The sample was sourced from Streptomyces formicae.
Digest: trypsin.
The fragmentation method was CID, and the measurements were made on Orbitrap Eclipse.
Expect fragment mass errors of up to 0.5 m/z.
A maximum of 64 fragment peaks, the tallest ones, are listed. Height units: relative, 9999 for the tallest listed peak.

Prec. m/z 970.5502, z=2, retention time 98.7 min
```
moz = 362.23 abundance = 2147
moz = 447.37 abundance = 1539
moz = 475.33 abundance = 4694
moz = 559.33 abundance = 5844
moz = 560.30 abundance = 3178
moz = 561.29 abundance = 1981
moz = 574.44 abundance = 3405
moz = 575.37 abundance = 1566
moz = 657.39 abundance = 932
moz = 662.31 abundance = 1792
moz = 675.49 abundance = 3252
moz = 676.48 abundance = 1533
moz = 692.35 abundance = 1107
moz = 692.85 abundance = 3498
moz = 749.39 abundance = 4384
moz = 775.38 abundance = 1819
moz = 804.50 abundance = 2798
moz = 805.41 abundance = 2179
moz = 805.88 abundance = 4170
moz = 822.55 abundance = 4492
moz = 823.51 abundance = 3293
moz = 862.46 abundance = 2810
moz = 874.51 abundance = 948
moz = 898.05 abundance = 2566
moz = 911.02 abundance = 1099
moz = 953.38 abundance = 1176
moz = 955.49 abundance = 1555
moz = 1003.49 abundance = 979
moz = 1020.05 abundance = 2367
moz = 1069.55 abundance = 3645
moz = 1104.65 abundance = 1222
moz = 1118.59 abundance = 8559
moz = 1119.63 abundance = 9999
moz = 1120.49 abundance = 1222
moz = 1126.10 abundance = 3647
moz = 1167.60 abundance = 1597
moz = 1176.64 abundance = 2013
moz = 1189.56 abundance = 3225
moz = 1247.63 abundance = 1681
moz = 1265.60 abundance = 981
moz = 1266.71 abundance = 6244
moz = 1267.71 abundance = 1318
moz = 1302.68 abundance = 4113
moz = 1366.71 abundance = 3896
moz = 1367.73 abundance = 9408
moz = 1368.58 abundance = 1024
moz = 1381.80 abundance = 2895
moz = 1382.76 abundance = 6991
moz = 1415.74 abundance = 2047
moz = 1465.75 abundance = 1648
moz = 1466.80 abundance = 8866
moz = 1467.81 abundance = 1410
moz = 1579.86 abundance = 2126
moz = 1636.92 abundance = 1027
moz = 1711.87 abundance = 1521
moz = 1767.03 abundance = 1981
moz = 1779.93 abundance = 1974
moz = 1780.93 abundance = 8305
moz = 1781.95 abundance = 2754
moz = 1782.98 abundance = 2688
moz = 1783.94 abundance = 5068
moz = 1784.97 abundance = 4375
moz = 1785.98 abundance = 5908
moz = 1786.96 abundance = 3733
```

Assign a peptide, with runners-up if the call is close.
[TMTpro]-GIVTFPLAYDALAER
Estimated probability: 0.90
Close rivals: nothing close

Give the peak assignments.
559.33 y5; 1118.59 y10; 1265.60 y11; 1366.71 y12; 1465.75 y13; 362.23 b1; 475.33 b2; 574.44 b3; 675.49 b4; 822.55 b5; 1266.71 b9; 1381.80 b10; 1636.92 b13; 1003.49 y9-H2O; 1247.63 y11-H2O; 657.39 b4-H2O; 804.50 b5-H2O; 447.37 a2; 575.37 b3 iso1; 676.48 b4 iso1; 1267.71 b9 iso1

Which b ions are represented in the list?
b1, b2, b3, b4, b5, b9, b10 and b13.

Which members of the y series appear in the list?
y5, y10, y11, y12 and y13.